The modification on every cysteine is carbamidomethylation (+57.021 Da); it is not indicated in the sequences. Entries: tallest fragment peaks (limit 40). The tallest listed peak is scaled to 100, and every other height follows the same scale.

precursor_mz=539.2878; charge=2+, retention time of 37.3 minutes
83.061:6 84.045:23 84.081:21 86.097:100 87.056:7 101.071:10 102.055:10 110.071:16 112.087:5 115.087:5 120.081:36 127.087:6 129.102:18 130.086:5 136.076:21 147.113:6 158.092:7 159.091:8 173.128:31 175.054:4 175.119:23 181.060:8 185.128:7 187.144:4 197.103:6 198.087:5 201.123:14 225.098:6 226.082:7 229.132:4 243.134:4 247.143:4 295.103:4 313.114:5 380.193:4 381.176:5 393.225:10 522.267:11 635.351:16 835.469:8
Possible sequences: {"QNSLLEFAR": "99%"}
PTMs: none | Chemical formula: C47H76N14O15 | Calculated monoisotopic mass: 1076.5615 Da | Intensity explained: 67% | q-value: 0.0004 | Observed mass: 1076.561 Da
Annotated peaks: {"immonium E-H2O": 84.05, "immonium L/I": 86.10, "immonium N": 87.06, "a1": 101.07, "immonium E": 102.06, "immonium R-NH3": 112.09, "immonium F": 120.08, "y1-NH3": 158.09, "int(SL-CO)": 173.13, "y1": 175.12, "int(SL)": 201.12, "b2-H2O": 225.10, "b2-NH3": 226.08, "y2-NH3": 229.13, "int(LE)": 243.13, "b3-NH3": 313.11, "y3": 393.23, "y4": 522.27, "y5": 635.35, "y7": 835.47}

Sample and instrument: Proteolysis: trypsin. Fragmentation: HCD.